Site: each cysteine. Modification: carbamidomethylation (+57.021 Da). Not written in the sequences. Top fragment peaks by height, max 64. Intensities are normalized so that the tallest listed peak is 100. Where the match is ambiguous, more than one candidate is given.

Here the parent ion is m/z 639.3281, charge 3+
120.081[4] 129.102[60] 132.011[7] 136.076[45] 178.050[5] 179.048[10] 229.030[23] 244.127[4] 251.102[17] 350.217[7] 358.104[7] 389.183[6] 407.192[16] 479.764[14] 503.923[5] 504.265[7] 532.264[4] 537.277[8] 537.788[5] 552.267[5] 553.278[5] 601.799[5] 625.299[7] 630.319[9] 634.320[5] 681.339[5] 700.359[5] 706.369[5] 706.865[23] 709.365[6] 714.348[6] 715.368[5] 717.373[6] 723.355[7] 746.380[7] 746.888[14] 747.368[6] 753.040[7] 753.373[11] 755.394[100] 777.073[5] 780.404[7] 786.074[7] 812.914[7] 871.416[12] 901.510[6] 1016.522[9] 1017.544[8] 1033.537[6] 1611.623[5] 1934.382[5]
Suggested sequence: KYDPPLEDGAMPSARLR
ID confidence: 99%
PTMs: none; Monoisotopic mass: 1914.9622 Da; Bonds covered: 9 of 16; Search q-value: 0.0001; Protein's organism: Homo sapiens; Measured neutral mass: 1914.962 Da
Annotated peaks: y6 2+ 350.217, y8 901.510, y9 2+ 479.764, y10 2+ 537.277, y11 2+ 601.799, y13 2+ 706.865, y14 2+ 755.394, y15 2+ 812.914, b3 407.192, b16 2+ 871.416, y14-H2O 2+ 746.380, y14-NH3 2+ 746.888, b3-H2O 389.183, internal-PPLED 552.267, imm. Y 136.076

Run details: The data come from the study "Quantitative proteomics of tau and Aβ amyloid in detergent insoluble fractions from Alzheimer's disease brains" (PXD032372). The specimen is from Homo sapiens. Experimental condition: material: frontal cortex; clinical group: Alzheimer's disease. The protein sample was treated with Lys-N for digestion. Data were collected with HCD fragmentation on Orbitrap Eclipse.